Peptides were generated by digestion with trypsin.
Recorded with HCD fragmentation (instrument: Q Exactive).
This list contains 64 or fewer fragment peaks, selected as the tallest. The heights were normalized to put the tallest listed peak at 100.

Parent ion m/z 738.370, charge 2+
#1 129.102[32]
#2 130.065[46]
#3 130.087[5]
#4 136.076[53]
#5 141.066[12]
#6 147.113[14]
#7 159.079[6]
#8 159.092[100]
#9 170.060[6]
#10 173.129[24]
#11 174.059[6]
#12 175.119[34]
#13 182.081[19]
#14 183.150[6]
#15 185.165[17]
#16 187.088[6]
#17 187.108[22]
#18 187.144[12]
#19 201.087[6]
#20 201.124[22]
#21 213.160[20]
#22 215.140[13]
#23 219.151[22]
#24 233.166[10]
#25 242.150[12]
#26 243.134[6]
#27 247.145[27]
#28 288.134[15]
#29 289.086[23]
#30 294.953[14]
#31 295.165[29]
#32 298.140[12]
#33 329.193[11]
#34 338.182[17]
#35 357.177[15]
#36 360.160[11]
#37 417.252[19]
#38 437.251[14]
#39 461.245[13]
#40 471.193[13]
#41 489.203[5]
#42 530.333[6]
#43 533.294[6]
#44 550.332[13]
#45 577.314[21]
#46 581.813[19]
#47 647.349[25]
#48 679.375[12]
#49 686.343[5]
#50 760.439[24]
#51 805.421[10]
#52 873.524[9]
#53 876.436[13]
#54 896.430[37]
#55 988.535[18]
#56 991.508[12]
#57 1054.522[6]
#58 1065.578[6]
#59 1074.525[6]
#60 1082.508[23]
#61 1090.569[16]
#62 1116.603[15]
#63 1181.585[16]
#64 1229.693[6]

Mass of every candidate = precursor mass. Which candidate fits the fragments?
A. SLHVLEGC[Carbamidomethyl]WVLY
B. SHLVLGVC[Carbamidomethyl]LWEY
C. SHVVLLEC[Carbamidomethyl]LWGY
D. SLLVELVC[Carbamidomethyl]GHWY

A, sequence SLHVLEGC[Carbamidomethyl]WVLY.

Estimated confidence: high
What each peak is: {"immonium Y": 136.076, "immonium W": 159.092, "a2": 173.129, "y1": 182.081, "b2": 201.124, "y2": 295.165, "b3": 338.182, "b4": 437.251, "b5": 550.332, "b6": 679.375, "b8": 896.430, "b9": 1082.508, "b10": 1181.585}